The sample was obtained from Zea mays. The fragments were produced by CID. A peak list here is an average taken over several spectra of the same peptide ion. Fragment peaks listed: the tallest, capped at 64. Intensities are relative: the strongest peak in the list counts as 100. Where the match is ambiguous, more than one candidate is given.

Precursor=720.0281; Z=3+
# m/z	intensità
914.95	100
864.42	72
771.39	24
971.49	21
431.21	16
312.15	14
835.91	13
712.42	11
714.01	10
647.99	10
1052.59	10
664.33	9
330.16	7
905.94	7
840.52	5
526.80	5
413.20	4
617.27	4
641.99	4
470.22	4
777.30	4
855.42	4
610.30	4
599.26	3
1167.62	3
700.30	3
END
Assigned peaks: {"312.15": "b3-H2O", "330.16": "b3", "413.20": "b4-H2O", "431.21": "b4", "470.22": "b5-H2O", "526.80": "y9²⁺", "599.26": "b6-H2O", "610.30": "y16³⁺", "617.27": "b6", "647.99": "y17³⁺", "664.33": "y11²⁺", "700.30": "b7-H2O", "712.42": "y6", "714.01": "p-H2O³⁺", "771.39": "y13²⁺", "835.91": "y14²⁺", "840.52": "y7", "855.42": "y15-H2O²⁺", "864.42": "y15²⁺", "905.94": "y16-H2O²⁺", "914.95": "y16²⁺", "971.49": "y17²⁺", "1052.59": "y9", "1167.62": "y10"}
Call: DTITGETLC(cam)DPDKPVVLER (almost certain, 99%)
Monoisotopic mass: 2157.0623 Da | Intensity explained: 98% | Bond coverage: 10 of 18 | Residues whose order the peaks leave open: D1-T2, T7-L8, P11-D12, P14-R19